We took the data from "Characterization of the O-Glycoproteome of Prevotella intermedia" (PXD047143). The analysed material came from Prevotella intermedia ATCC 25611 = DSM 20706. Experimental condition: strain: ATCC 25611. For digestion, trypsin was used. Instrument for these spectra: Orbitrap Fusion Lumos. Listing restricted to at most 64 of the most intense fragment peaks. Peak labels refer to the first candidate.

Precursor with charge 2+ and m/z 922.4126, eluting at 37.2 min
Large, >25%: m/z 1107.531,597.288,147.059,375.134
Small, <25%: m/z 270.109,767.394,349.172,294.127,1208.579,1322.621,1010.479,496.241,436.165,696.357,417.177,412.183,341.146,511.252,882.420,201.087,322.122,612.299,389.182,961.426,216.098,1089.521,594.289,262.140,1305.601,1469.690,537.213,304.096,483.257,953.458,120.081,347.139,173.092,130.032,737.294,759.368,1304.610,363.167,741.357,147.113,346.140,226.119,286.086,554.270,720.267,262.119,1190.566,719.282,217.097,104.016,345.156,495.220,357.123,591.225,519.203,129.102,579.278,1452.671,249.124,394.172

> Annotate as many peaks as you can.
| m/z | ion |
|---|---|
| 147.113 | y1 +K |
| 262.140 | y2 +D |
| 349.172 | y3 +S |
| 496.241 | y4 +F |
| 597.288 | y5 +T |
| 696.357 | y6 +V |
| 767.394 | y7 +A |
| 882.420 | y8 +D |
| 953.458 | y9 +A |
| 1010.479 | y10 +G |
| 1107.531 | y11 +P |
| 554.270 | y11^2 |
| 1208.579 | y12 +T |
| 1322.621 | y13 +N |
| 1469.690 | y14 +F |
| 201.087 | b2 +AE |
| 375.134 | b3 +C[Propionamide] |
| 737.294 | b6 +FNT |
| 129.102 | y1-H2O |
| 579.278 | y5-H2O |
| 1089.521 | y11-H2O |
| 1190.566 | y12-H2O |
| 1304.610 | y13-H2O |
| 1305.601 | y13-NH3 |
| 1452.671 | y14-NH3 |
| 357.123 | b3-H2O |
| 719.282 | b6-H2O |
| 720.267 | b6-NH3 |
| 173.092 | a2 |
| 347.139 | a3 |
| 216.098 | NT internal |
| 226.119 | PGA internal |
| 249.124 | TF internal |
| 262.119 | FN internal |
| 286.086 | EC[Propionamide]-H2O internal |
| 294.127 | C[Propionamide]F-CO internal |
| 304.096 | EC[Propionamide] internal |
| 322.122 | C[Propionamide]F internal |
| 341.146 | PGAD internal |
| 345.156 | FNT-H2O internal |
| 363.167 | FNT internal |
| 412.183 | PGADA internal |
| 436.165 | C[Propionamide]FN internal |
| 511.252 | PGADAV internal |
| 537.213 | C[Propionamide]FNT internal |
| 120.081 | F immonium |

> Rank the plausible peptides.
AEC[Propionamide]FNTPGADAVTFSDK
Probability correct: 0.90

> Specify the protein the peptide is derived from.
Dipeptidase (CTM62_11175, A0A2G9IDE7), residues 392 to 408 (shared; other genes: 10).

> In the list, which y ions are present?
y1, y2, y3, y4, y5, y6, y7, y8, y9, y10, y11, y12, y13 and y14.

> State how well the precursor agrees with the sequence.
m/z (calc) = 922.4120; error = +0.7 ppm.

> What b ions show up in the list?
b2, b3 and b6.